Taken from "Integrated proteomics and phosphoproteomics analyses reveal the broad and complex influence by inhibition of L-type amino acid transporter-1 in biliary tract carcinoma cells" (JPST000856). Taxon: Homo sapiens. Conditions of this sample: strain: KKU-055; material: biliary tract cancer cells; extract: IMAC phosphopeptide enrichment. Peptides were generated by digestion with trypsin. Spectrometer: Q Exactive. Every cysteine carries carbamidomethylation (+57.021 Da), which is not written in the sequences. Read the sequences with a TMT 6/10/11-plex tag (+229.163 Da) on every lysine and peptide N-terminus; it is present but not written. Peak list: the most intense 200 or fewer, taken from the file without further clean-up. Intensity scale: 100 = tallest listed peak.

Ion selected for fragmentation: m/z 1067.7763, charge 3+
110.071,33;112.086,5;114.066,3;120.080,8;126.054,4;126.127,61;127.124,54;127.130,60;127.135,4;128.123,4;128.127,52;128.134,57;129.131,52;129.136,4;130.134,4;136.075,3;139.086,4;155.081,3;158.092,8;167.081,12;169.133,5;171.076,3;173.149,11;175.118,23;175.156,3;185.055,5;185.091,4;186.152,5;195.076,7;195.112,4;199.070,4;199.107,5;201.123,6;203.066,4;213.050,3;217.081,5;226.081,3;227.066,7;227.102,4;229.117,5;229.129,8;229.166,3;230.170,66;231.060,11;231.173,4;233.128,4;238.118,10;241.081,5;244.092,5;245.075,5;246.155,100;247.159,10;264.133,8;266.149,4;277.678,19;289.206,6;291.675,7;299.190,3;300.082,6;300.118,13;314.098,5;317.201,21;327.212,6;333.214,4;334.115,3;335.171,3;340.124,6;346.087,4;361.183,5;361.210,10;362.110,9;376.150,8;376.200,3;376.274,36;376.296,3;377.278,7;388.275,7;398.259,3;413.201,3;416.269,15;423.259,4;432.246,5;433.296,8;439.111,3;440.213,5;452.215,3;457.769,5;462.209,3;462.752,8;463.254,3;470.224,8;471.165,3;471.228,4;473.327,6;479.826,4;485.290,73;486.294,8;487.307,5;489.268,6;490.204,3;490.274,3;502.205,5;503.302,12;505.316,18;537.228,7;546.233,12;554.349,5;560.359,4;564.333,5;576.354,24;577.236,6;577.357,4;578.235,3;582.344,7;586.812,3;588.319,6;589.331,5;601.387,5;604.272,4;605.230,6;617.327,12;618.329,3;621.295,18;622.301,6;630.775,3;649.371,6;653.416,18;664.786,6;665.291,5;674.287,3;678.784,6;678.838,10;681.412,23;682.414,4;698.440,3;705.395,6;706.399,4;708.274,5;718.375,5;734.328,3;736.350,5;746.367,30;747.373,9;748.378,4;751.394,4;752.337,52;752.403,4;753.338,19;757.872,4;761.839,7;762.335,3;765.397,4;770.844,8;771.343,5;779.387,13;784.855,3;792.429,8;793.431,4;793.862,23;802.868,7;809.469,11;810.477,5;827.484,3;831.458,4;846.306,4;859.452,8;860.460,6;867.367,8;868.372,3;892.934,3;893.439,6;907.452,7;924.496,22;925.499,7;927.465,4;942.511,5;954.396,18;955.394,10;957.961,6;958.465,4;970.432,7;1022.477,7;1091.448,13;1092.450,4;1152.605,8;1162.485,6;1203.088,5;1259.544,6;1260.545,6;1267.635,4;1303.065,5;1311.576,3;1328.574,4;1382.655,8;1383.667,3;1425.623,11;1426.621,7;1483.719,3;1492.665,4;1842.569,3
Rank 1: SVS(+79.97)PVQDLDDDTPPS(+79.97)PAHSDMPYDAR
Est. probability: 0.80
Lower-ranked matches: SVS(+79.97)PVQDLDDDT(+79.97)PPSPAHSDMPYDAR (0.10)
Positional isomers that this scan does not fully resolve.
Species: Homo sapiens; Measured neutral mass: 3200.307 Da
Matched peaks (first sequence): Imm-H 110.071 | Imm-R-NH3 112.086 | tag reporter 126.127 | tag reporter 127.124 | tag reporter 127.130 | tag reporter 127.135 | tag reporter 128.123 | tag reporter 128.127 | tag reporter 128.134 | tag reporter 129.131 | tag reporter 129.136 | tag reporter 130.134 | Imm-Y 136.075 | y1-NH3+ 158.092 | y1+ 175.118 | int. SD-H2O 185.055 | int. PP 195.112 | int. DT-H2O 199.070 | int. TP 199.107 | int. DL-CO 201.123 | int. SD 203.066 | int. DT 217.081 | int. DL 229.117 | y2-NH3+ 229.129 | intact tag 230.170 | int. DD 231.060 | intact tag M+1 231.173 | int. QD 244.092 | y2+ 246.155 | y2+ M+1 247.159 | a1+ 289.206 | b1+ 317.201 | int. HSD 340.124 | int. DDD 346.087 | y3+ 361.183 | int. PPS(+79.97) 362.110 | int. PYD 376.150 | a2+ 388.275 | b2-H2O+ 398.259 | b2+ 416.269 | int. PVQD 440.213 | int. HSDM 471.165 | b3-H3PO4+ 485.290 | b3-H3PO4+ M+1 486.294 | y9-H2O++ 537.228 | y9++ 546.233 | b4-H3PO4+ 582.344 | y5-NH3+ 604.272 | y5+ 621.295 | y5+ M+1 622.301 | y12-H3PO4++ 664.786 | y12-H3PO4++ M+1 665.291 | b5-H3PO4+ 681.412 | b5-H3PO4+ M+1 682.414 | y6-H2O+ 734.328 | a5+ 751.394 | y6+ 752.337 | a5+ M+1 752.403 | y6+ M+1 753.338 | y14-H3PO4++ 761.839 | y14-H3PO4++ M+1 762.335 | b5+ 779.387 | b6-H3PO4+ 809.469 | b6-H3PO4+ M+1 810.477 | y7+ 867.367 | y7+ M+1 868.372 | b6+ 907.452 | b7-H3PO4+ 924.496 | b7-H3PO4+ M+1 925.499 | y8+ 954.396 | y8+ M+1 955.394 | b7+ 1022.477 | y9+ 1091.448 | y9+ M+1 1092.450 | b9-H3PO4+ 1152.605 | y10+ 1162.485 | y11+ 1259.544 | y11+ M+1 1260.545 | b10-H3PO4+ 1267.635 | y12-H3PO4+ 1328.574 | b11-H3PO4+ 1382.655 | b11-H3PO4+ M+1 1383.667 | y13-H3PO4+ 1425.623 | y13-H3PO4+ M+1 1426.621 | b12-H3PO4+ 1483.719